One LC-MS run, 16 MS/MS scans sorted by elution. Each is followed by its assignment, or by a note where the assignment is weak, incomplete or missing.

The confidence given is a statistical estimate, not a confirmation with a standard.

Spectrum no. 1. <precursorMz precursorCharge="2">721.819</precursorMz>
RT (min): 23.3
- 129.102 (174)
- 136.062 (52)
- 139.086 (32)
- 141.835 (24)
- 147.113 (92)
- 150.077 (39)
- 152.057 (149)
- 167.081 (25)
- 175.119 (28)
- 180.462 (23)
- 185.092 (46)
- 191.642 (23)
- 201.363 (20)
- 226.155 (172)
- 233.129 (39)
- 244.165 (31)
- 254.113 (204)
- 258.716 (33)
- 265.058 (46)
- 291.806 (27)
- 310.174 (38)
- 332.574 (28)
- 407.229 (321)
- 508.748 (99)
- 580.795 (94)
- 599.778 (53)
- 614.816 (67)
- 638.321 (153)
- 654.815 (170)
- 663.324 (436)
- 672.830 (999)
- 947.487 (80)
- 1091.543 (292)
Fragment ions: [(147.113, "y1 +K"), (310.174, "y2 +Y"), (407.229, "y3 +P"), (947.487, "y10"), (1091.543, "y12 +SG"), (638.321, "y14^2 +PS"), (265.058, "b2 +S[Phospho]P"), (129.102, "y1-18"), (580.795, "y13-18^2"), (167.081, "b2-98"), (254.113, "b3-98"), (599.778, "b14-98^2"), (672.830, "parent-98^2"), (185.092, "int PS"), (226.155, "int PK")]
Possible identities:
1. S[Phospho]PSSGSGGGGPKPYK | 80%
2. SPS[Phospho]SGSGGGGPKPYK | 20%
Positional isomers that this scan does not fully resolve.

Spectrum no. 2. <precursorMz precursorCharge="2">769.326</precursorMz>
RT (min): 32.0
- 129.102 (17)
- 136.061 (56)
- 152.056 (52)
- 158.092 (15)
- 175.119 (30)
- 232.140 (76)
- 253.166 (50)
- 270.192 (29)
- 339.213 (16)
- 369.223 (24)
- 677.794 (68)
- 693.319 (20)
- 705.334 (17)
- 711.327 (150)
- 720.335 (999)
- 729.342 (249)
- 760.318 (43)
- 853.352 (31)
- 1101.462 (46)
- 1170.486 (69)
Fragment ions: [(175.119, "y1 +R"), (232.140, "y2 +G"), (693.319, "y7"), (853.352, "y8 +C[Carbamidomethyl]"), (1101.462, "y10 +FT"), (270.192, "b2 +LR"), (158.092, "y1-17"), (1170.486, "y11-98"), (253.166, "b2-17"), (339.213, "b3-98"), (720.335, "parent-98^2"), (760.318, "parent-18^2")]
Possible identities:
1. LRS[Phospho]FTC[Carbamidomethyl]SSSAEGR | 98%

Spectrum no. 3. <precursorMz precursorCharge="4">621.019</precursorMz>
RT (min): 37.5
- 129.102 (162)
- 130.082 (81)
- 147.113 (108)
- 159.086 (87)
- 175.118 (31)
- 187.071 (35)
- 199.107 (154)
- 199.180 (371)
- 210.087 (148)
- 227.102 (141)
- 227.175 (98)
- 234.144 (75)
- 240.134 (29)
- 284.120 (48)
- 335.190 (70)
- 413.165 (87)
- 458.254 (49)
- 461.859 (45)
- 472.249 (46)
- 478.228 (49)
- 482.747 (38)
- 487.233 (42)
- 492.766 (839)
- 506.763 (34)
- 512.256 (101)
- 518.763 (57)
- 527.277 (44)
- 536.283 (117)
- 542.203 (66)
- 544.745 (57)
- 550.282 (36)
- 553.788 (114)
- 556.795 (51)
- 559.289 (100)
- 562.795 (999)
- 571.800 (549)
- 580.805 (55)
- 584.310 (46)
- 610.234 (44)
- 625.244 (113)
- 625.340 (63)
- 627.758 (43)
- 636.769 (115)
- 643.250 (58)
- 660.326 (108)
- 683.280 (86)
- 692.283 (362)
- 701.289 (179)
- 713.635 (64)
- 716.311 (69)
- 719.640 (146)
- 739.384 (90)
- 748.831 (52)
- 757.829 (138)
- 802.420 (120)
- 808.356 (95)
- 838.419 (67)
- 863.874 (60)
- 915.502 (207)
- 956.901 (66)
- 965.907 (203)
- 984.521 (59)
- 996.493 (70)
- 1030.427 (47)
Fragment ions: [(147.113, "y1 +K"), (234.144, "y2 +S"), (335.190, "y3 +T"), (472.249, "y4 +H"), (487.233, "y8^2"), (544.745, "y9^2 +D"), (227.175, "b2 +LL"), (129.102, "y1-18"), (478.228, "y8-18^2"), (636.769, "y11-98^2"), (701.289, "y12-98^2"), (757.829, "y13-98^2"), (808.356, "y14-98^2"), (965.907, "y17-98^2"), (1030.427, "y18-98^2"), (199.180, "a2"), (413.165, "int PEGE")]
Possible identities:
1. LLPEGEETLES[Phospho]DDEKDEHTSK | 99%

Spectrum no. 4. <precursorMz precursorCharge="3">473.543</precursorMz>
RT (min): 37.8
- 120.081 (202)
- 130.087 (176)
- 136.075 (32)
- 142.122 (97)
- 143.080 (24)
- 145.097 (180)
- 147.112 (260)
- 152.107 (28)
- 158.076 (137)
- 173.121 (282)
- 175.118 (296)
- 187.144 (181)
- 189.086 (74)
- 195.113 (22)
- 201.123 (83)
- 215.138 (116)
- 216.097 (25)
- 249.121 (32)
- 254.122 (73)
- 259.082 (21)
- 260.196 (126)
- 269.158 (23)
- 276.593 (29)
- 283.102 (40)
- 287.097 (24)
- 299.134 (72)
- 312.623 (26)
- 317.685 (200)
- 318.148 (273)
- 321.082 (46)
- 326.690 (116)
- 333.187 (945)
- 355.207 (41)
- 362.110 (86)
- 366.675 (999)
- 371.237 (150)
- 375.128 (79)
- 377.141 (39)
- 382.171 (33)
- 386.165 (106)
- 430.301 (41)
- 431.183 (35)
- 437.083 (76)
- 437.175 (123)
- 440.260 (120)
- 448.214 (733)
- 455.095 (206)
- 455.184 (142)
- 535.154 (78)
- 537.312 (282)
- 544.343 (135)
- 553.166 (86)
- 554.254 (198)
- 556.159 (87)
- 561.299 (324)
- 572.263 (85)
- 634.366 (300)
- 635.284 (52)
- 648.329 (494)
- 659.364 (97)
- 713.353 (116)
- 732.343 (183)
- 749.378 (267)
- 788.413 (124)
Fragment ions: [(175.118, "y1 +R"), (333.187, "y3 +GT"), (448.214, "y4 +D"), (561.299, "y5 +L"), (648.329, "y6 +S"), (749.378, "y7 +T"), (431.183, "y4-17"), (216.097, "y4-17^2"), (732.343, "y7-17"), (366.675, "y7-17^2"), (299.134, "b4-98"), (386.165, "b5-98"), (553.166, "b6-18"), (572.263, "b7-98"), (145.097, "a2"), (189.086, "int TS"), (201.123, "int VT")]
Possible identities:
1. TAS[Phospho]GSSVTSLDGTR | 45%
2. T[Phospho]ASGSSVTSLDGTR | 40%
3. TASGS[Phospho]SVTSLDGTR | 10%
4. TASGSS[Phospho]VTSLDGTR | 5%
Positional isomers that this scan does not fully resolve.

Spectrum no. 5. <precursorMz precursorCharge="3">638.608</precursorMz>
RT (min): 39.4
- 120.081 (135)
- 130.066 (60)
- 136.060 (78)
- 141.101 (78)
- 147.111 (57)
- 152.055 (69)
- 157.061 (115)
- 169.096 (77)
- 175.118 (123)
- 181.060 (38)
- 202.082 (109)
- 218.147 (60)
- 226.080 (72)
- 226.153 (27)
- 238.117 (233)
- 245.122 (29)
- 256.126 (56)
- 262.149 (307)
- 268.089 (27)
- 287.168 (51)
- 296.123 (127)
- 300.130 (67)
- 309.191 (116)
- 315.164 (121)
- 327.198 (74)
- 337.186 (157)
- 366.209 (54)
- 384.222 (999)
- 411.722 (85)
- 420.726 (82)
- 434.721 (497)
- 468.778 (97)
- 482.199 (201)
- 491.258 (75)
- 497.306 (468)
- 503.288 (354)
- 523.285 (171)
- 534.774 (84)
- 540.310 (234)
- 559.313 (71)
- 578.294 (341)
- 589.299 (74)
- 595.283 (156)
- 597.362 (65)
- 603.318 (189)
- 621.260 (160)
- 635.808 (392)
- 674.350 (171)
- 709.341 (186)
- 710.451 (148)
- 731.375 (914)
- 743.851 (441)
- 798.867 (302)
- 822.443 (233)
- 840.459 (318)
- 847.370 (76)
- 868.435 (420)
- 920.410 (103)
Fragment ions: [(175.118, "y1 +R"), (262.149, "y2 +S"), (603.318, "y6"), (674.350, "y7 +A"), (731.375, "y8 +G"), (868.435, "y9 +H"), (434.721, "y9^2"), (491.258, "y10^2 +L"), (534.774, "y11^2 +S"), (578.294, "y12^2 +S"), (635.808, "y13^2 +D"), (709.341, "y14^2 +F"), (202.082, "b2 +NS"), (245.122, "y2-17"), (743.851, "y15-98^2"), (300.130, "int GAGN"), (120.081, "imm F")]
Possible identities:
1. NSQS[Phospho]FDSSLHGAGNGISR | 95%

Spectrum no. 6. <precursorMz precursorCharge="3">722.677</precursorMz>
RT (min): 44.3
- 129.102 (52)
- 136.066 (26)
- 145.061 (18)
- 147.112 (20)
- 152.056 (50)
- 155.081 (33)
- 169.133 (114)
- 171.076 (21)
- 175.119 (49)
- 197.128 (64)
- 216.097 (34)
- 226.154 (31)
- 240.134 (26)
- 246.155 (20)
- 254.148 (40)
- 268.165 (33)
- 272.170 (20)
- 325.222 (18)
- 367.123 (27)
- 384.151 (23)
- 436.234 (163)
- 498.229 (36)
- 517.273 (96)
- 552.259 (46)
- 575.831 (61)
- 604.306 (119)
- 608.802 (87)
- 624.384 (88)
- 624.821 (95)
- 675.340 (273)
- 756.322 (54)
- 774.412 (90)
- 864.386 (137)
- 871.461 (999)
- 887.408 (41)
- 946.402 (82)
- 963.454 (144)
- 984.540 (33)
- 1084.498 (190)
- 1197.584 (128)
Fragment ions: [(175.119, "y1 +R"), (517.273, "y5"), (604.306, "y6 +S"), (675.340, "y7 +A"), (774.412, "y8 +V"), (871.461, "y9 +P"), (436.234, "y9^2"), (984.540, "y10 +L"), (887.408, "b8"), (756.322, "b7-18"), (1084.498, "b11-98"), (1197.584, "b12-98"), (169.133, "int PV-28"), (197.128, "int PV"), (268.165, "int PVA")]
Possible identities:
1. SSRGQEEIS[Phospho]GALPVASPASSR | 60%
2. S[Phospho]SRGQEEISGALPVASPASSR | 20%
3. SS[Phospho]RGQEEISGALPVASPASSR | 10%
Positional isomers that this scan does not fully resolve.

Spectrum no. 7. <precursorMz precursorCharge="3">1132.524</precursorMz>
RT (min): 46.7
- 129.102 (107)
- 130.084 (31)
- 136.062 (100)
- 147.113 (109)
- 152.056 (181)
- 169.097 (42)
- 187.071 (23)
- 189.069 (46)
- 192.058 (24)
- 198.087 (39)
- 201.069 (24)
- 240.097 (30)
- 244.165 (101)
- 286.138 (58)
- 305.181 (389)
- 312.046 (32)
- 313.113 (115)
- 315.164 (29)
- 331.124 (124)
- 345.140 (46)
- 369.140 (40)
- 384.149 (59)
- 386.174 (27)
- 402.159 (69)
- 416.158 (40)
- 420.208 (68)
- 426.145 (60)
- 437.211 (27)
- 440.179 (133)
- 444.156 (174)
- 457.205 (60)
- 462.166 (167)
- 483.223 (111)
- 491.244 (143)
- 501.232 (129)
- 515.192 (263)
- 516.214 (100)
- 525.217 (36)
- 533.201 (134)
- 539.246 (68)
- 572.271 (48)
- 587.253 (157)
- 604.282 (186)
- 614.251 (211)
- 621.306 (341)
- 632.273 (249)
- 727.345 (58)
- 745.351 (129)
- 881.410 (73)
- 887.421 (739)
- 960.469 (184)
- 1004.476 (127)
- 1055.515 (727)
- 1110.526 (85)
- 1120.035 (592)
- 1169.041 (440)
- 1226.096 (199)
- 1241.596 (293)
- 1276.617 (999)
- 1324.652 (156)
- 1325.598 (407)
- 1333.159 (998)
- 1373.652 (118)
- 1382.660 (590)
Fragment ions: [(147.113, "y1 +K"), (305.181, "y3 +GT"), (420.208, "y4 +D"), (491.244, "y5 +A"), (887.421, "y9"), (1055.515, "y11 +PA"), (881.410, "y18^2"), (1169.041, "y25^2"), (1382.660, "y29^2"), (189.069, "b2 +MG"), (462.166, "b5 +GTD"), (533.201, "b6 +A"), (632.273, "b7 +V"), (745.351, "b8 +I"), (129.102, "y1-18"), (130.084, "y1-17"), (1120.035, "y25-98^2"), (1373.652, "y29-18^2"), (444.156, "b5-18"), (515.192, "b6-18"), (614.251, "b7-18"), (727.345, "b8-18"), (169.097, "int PA"), (187.071, "int DA"), (286.138, "int DAV"), (315.164, "int TNV"), (331.124, "int GGTD"), (345.140, "int GTDA")]
Possible identities:
1. MGGTDAVITNVSGSVSSAGRPASAS[Phospho]PAPNANADGTK | 70%
2. MGGTDAVITNVSGSVSSAGRPAS[Phospho]ASPAPNANADGTK | 15%
3. something else | 15%
Positional isomers that this scan does not fully resolve.

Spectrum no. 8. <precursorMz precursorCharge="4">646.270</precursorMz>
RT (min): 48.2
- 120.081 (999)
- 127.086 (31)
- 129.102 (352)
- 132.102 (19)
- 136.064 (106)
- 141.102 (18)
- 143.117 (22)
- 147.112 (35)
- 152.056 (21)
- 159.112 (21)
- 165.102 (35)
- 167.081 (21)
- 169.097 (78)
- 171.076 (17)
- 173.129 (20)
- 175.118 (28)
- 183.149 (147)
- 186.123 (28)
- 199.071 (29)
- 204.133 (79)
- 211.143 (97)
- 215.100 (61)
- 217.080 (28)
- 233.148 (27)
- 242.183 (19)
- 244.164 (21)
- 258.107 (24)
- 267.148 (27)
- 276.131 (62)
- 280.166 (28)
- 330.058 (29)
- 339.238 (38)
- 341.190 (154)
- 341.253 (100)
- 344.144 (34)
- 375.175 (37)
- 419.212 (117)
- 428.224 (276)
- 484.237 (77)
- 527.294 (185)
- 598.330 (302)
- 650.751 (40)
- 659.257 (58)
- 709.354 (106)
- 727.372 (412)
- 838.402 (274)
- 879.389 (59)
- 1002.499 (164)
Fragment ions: [(147.112, "y1 +K"), (204.133, "y2 +G"), (341.190, "y3 +H"), (428.224, "y4 +S"), (527.294, "y5 +V"), (598.330, "y6 +A"), (727.372, "y7 +E"), (1002.499, "y9 +FQ"), (129.102, "y1-18"), (709.354, "y7-18"), (838.402, "y8-17"), (419.212, "y8-18^2"), (186.123, "a2"), (199.071, "int SE-18"), (217.080, "int SE"), (258.107, "int QE"), (276.131, "int FQ"), (120.081, "imm F")]
Possible identities:
1. VNS[Phospho]NGKES[Phospho]PGSSEFFQEAVSHGK | 25%
2. VNSNGKES[Phospho]PGSS[Phospho]EFFQEAVSHGK | 25%
3. VNSNGKES[Phospho]PGS[Phospho]SEFFQEAVSHGK | 20%
4. VNS[Phospho]NGKESPGSS[Phospho]EFFQEAVSHGK | 10%
5. something else | 20%
Positional isomers that this scan does not fully resolve.

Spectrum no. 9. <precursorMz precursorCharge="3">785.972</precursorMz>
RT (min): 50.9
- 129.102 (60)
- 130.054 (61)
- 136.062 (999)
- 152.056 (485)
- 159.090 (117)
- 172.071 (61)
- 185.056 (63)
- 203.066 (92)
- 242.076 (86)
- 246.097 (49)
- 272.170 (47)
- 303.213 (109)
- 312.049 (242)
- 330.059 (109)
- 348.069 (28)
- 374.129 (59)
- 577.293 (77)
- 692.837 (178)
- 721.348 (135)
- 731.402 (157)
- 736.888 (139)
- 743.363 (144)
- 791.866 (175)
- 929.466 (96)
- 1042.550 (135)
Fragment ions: [(303.213, "y2 +KR"), (731.402, "y6"), (203.066, "b2 +DS"), (374.129, "b4 +GN"), (929.466, "y8-98"), (1042.550, "y9-98"), (185.056, "b2-18"), (242.076, "b3-18"), (159.090, "imm W")]
Possible identities:
1. DSGNWDTS[Phospho]GSELS[Phospho]EGELEKR | 40%
2. DSGNWDTSGS[Phospho]ELS[Phospho]EGELEKR | 25%
3. DSGNWDT[Phospho]SGSELS[Phospho]EGELEKR | 20%
4. something else | 15%
Positional isomers that this scan does not fully resolve.

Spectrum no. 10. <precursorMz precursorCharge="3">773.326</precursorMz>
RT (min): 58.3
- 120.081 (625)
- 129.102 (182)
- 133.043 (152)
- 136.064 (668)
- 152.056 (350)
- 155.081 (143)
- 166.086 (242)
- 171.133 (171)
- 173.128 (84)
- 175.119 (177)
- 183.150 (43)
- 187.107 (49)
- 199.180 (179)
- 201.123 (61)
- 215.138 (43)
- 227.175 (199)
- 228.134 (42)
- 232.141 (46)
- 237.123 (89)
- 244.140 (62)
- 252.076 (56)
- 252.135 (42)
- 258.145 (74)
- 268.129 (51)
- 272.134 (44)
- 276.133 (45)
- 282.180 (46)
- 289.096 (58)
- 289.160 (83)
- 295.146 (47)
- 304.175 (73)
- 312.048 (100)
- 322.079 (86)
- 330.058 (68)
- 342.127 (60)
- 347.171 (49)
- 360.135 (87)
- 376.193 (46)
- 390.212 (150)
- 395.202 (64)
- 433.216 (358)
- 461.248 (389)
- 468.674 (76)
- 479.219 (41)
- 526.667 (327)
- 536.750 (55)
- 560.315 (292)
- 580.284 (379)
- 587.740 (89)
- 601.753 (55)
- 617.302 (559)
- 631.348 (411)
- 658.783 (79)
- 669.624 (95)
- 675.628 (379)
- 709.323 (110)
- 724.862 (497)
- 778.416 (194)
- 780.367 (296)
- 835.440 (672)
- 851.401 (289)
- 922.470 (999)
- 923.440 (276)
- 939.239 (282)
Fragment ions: [(175.119, "y1 +R"), (232.141, "y2 +G"), (289.160, "y3 +G"), (390.212, "y4 +T"), (461.248, "y5 +A"), (560.315, "y6 +V"), (631.348, "y7 +A"), (778.416, "y8 +F"), (835.440, "y9 +G"), (922.470, "y10 +S"), (244.140, "b2 +RS"), (939.239, "b7"), (526.667, "b8^2 +L"), (272.134, "y3-17"), (258.145, "int LGS"), (276.133, "int GFA"), (120.081, "imm F"), (133.043, "imm C(cam)")]
Possible identities:
1. RSSS[Phospho]S[Phospho]C[Carbamidomethyl]NLGSSLSGFAVATGGR | 25%
2. RSS[Phospho]SS[Phospho]C[Carbamidomethyl]NLGSSLSGFAVATGGR | 25%
3. RSS[Phospho]S[Phospho]SC[Carbamidomethyl]NLGSSLSGFAVATGGR | 25%
4. RS[Phospho]SSS[Phospho]C[Carbamidomethyl]NLGSSLSGFAVATGGR | 5%
5. something else | 20%
Positional isomers that this scan does not fully resolve.

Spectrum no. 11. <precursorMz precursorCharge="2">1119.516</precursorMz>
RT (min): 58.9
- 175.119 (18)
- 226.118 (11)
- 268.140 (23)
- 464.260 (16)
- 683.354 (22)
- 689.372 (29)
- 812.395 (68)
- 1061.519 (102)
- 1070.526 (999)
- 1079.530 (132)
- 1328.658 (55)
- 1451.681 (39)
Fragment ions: [(175.119, "y1 +R"), (683.354, "y5"), (812.395, "y6 +E"), (268.140, "b2 +[Gln->pyro-Glu]-QR"), (464.260, "b4 +PV"), (689.372, "b6 +PQ"), (1451.681, "y13-98"), (1328.658, "b13-98"), (1070.526, "parent-98^2"), (226.118, "int PQ")]
Possible identities:
1. [Gln->pyro-Glu]-QRPVPQPS[Phospho]SASLDEYTLMR | 30%
2. [Gln->pyro-Glu]-QRPVPQPSSAS[Phospho]LDEYTLMR | 30%
3. [Gln->pyro-Glu]-QRPVPQPSS[Phospho]ASLDEYTLMR | 30%
Positional isomers that this scan does not fully resolve.

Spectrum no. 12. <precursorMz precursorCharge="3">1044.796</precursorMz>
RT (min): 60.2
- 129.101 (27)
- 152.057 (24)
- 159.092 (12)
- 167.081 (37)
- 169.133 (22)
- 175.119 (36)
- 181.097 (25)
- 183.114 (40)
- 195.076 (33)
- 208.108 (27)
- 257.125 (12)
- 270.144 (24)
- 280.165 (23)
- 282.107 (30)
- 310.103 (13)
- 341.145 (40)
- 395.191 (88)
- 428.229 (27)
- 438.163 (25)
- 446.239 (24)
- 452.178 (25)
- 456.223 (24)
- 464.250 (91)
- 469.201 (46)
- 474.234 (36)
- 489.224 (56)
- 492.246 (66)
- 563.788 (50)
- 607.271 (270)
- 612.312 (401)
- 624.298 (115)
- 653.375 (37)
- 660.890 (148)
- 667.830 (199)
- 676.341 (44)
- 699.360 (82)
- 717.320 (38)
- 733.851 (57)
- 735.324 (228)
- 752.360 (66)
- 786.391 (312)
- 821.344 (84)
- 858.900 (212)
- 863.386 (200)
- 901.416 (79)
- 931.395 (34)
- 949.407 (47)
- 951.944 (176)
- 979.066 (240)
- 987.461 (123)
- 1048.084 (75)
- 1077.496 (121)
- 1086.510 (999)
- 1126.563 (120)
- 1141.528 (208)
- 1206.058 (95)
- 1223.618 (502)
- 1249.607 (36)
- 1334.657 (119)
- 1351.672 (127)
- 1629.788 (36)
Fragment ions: [(175.119, "y1 +R"), (489.224, "y4 +GPC[Carbamidomethyl]"), (699.360, "y6 +PL"), (786.391, "y7 +S"), (901.416, "y8 +D"), (1126.563, "y10 +PK"), (563.788, "y10^2"), (1223.618, "y11 +P"), (612.312, "y11^2"), (1351.672, "y12 +Q"), (676.341, "y12^2"), (733.851, "y13^2 +D"), (858.900, "y15^2 +SY"), (951.944, "y16^2 +W"), (987.461, "y17^2 +A"), (1086.510, "y19^2 +PT"), (1334.657, "y12-17"), (667.830, "y12-17^2"), (1077.496, "y19-18^2"), (1141.528, "y20-18^2"), (1206.058, "y21-17^2"), (195.076, "b2-18"), (395.191, "b4-98"), (492.246, "b5-98"), (607.271, "b6-98"), (735.324, "b7-98"), (863.386, "b8-98"), (257.125, "int QQ"), (270.144, "int PTA"), (341.145, "int PDQ"), (456.223, "int PTAW"), (469.201, "int PDQQ"), (159.092, "imm W")]
Possible identities:
1. [Gln->pyro-Glu]-QTLS[Phospho]PDQQPTAWSYDQPPKDSPLGPC[Carbamidomethyl]R | 90%
2. [Gln->pyro-Glu]-QT[Phospho]LSPDQQPTAWSYDQPPKDSPLGPC[Carbamidomethyl]R | 10%
Positional isomers that this scan does not fully resolve.

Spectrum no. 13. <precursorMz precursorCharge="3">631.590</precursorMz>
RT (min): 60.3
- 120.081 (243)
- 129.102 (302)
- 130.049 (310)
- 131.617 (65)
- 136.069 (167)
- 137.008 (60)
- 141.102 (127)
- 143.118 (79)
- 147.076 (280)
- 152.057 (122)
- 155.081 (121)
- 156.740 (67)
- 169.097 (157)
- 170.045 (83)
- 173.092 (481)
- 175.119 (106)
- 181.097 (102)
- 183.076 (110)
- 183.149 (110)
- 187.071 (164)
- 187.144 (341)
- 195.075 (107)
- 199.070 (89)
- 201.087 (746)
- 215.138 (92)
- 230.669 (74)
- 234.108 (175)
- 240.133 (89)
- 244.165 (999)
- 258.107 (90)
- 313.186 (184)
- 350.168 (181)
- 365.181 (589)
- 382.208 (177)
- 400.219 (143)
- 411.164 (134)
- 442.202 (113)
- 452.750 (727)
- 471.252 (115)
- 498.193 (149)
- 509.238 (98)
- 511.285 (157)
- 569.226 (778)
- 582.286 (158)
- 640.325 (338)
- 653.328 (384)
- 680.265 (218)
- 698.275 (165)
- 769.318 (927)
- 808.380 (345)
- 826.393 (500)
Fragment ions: [(244.165, "y2 +PK"), (411.164, "y3 +S[Phospho]"), (498.193, "y4 +S"), (569.226, "y5 +A"), (698.275, "y6 +E"), (769.318, "y7 +A"), (129.102, "y1-18"), (313.186, "y3-98"), (400.219, "y4-98"), (471.252, "y5-98"), (680.265, "y6-18"), (511.285, "b6-98"), (640.325, "b7-98"), (826.393, "b9-98"), (258.107, "int GEA")]
Possible identities:
1. ASLGS[Phospho]LEGEAEAEASS[Phospho]PK | 55%
2. AS[Phospho]LGSLEGEAEAEASS[Phospho]PK | 40%
Positional isomers that this scan does not fully resolve.

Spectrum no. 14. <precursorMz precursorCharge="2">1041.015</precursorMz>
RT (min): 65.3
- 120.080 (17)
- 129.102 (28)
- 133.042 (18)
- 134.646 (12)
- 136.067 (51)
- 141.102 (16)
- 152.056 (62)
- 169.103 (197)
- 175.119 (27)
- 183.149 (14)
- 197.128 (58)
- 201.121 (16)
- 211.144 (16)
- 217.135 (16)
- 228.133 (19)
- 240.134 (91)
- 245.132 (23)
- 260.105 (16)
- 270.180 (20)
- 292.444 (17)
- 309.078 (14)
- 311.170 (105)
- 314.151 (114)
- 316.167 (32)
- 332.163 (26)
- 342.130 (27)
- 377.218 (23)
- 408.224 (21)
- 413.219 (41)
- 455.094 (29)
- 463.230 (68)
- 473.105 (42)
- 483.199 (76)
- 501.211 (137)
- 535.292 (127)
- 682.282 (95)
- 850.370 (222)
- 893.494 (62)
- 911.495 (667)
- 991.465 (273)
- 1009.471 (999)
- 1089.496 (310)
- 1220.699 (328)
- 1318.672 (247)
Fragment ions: [(535.292, "y4"), (1009.471, "y8"), (1318.672, "y11 +PLV"), (245.132, "b2 +ML"), (332.163, "b3 +S"), (129.102, "y1-18"), (911.495, "y8-98"), (991.465, "y8-18"), (1220.699, "y11-98"), (314.151, "b3-18"), (413.219, "b4-18"), (217.135, "a2"), (183.149, "int PL-28"), (197.128, "int VP"), (211.144, "int PL"), (260.105, "int VC[Carbamidomethyl]"), (133.042, "imm C(cam)")]
Possible identities:
1. MLSVC[Carbamidomethyl]TAPLVPPLS[Phospho]PQYK | 90%

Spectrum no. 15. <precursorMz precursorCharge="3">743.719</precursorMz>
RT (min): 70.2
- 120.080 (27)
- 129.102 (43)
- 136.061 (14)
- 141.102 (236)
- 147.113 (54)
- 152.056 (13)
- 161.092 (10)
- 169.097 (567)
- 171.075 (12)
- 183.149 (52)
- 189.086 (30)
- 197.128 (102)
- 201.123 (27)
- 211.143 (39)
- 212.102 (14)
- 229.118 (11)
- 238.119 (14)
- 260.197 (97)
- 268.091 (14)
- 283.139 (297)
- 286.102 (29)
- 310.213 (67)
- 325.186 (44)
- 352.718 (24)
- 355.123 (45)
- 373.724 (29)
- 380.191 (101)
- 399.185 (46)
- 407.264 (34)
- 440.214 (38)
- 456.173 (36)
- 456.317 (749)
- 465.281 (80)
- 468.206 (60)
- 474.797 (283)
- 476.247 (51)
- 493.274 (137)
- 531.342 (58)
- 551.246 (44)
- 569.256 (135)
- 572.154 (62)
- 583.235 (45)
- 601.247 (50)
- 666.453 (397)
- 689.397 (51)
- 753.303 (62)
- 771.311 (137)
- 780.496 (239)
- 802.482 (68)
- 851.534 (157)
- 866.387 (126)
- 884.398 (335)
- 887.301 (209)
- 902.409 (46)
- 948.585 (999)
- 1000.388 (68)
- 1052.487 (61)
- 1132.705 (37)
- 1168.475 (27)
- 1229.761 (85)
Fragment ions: [(147.113, "y1 +K"), (260.197, "y2 +I"), (456.317, "y4 +PV"), (666.453, "y6 +PI"), (780.496, "y7 +N"), (851.534, "y8 +A"), (948.585, "y9 +P"), (474.797, "y9^2"), (531.342, "y10^2 +L"), (1132.705, "y11 +A"), (1229.761, "y12 +P"), (189.086, "b2 +TS"), (572.154, "b5 +S[Phospho]TD"), (887.301, "b8 +LSD"), (1000.388, "b9 +I"), (1168.475, "b11 +PA"), (129.102, "y1-18"), (171.075, "b2-18"), (902.409, "b9-98"), (161.092, "a2"), (141.102, "int PA-28"), (169.097, "int PA"), (183.149, "int IP-28"), (197.128, "int PV"), (201.123, "int LS"), (211.143, "int IP"), (212.102, "int NP"), (229.118, "int DL"), (283.139, "int PAN"), (310.213, "int IPV"), (325.186, "int NPI"), (380.191, "int PANP"), (407.264, "int PIPV"), (493.274, "int PANPI")]
Possible identities:
1. TSS[Phospho]TDLSDIPALPANPIPVIK | 55%
2. TSST[Phospho]DLSDIPALPANPIPVIK | 20%
3. TS[Phospho]STDLSDIPALPANPIPVIK | 10%
4. TSSTDLS[Phospho]DIPALPANPIPVIK | 10%
Positional isomers that this scan does not fully resolve.

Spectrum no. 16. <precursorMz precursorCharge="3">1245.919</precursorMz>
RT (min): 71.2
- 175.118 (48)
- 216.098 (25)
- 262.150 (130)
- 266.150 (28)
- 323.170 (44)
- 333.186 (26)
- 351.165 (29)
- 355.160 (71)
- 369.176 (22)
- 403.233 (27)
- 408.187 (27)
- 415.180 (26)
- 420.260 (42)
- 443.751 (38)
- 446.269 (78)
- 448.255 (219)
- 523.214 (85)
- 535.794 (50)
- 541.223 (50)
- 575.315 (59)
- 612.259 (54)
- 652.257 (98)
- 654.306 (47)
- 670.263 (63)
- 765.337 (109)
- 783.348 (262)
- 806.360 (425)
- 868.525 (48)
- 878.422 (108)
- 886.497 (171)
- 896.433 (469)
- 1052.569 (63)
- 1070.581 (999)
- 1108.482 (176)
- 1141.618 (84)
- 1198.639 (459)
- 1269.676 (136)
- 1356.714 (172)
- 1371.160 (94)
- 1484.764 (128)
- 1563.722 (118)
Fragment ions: [(175.118, "y1 +R"), (262.150, "y2 +S"), (333.186, "y3 +A"), (446.269, "y4 +L"), (575.315, "y5 +E"), (886.497, "y8 +PTL"), (443.751, "y8^2"), (1070.581, "y10 +PS"), (535.794, "y10^2"), (1141.618, "y11 +A"), (1198.639, "y12 +G"), (1269.676, "y13 +A"), (1356.714, "y14 +S"), (1484.764, "y16 +GA"), (1052.569, "y10-18"), (369.176, "b4-18"), (541.223, "b6-18"), (670.263, "b7-18"), (783.348, "b8-18"), (896.433, "b9-18"), (216.098, "int GAS"), (355.160, "int PEQ"), (415.180, "int LGDE"), (612.259, "int PEQQE")]
Possible identities:
1. EGSLGDELLPLGYS[Phospho]EPEQQEGASAGAPSPTLELASR | 50%
2. EGS[Phospho]LGDELLPLGYSEPEQQEGASAGAPSPTLELASR | 30%
3. EGSLGDELLPLGY[Phospho]SEPEQQEGASAGAPSPTLELASR | 10%
Positional isomers that this scan does not fully resolve.

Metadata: The sample analysed here came from Homo sapiens. Sample conditions: material: cancer cell line. Enzyme used for proteolysis: trypsin. Instrument | Q Exactive Plus.